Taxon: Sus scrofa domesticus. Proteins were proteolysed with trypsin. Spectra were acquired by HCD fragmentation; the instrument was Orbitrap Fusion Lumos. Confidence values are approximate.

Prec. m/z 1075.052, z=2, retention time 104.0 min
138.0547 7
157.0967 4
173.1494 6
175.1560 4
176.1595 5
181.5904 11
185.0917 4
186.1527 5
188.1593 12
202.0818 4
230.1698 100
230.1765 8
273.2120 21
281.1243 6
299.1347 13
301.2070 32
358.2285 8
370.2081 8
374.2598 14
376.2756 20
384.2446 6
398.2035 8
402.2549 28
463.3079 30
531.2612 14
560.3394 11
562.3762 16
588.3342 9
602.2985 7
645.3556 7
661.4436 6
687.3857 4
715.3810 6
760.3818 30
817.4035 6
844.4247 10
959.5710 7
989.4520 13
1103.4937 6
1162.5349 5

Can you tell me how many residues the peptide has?
The peptide is 17 residues long.

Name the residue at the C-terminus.
Lysine, written K.

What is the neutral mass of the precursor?
Taking the proton mass 1.00728 off the m/z and then multiplying by 2 gives 2148.089 Da.

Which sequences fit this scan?
(+229.16)-ATWGDGGDNSPSNVVSK(+229.16)
Conf.: near certain, 99%

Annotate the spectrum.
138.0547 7 none
157.0967 4 internal SP-CO
173.1494 6 none
175.1560 4 none
176.1595 5 none
181.5904 11 none
185.0917 4 internal SP
186.1527 5 none
188.1593 12 none
202.0818 4 internal NS
230.1698 100 whole tag
230.1765 8 none
273.2120 21 a1+
281.1243 6 internal NSP-H2O
299.1347 13 internal NSP
301.2070 32 b1+
358.2285 8 none
370.2081 8 none
374.2598 14 a2+
376.2756 20 y1+
384.2446 6 b2-H2O+
398.2035 8 internal PSNV
402.2549 28 b2+
463.3079 30 y2+
531.2612 14 none
560.3394 11 a3+
562.3762 16 y3+
588.3342 9 b3+
602.2985 7 none
645.3556 7 b4+
661.4436 6 y4+
687.3857 4 none
715.3810 6 none
760.3818 30 b5+
817.4035 6 b6+
844.4247 10 none
959.5710 7 y7+
989.4520 13 b8+
1103.4937 6 b9+
1162.5349 5 none

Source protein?
Synaptosomal-associated protein (SNAP23, A0A287AHK8), residues 112 to 128.

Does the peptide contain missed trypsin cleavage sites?
No, none.

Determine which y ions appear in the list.
y1, y2, y3, y4 and y7.

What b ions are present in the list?
b1, b2, b3, b4, b5, b6, b8 and b9.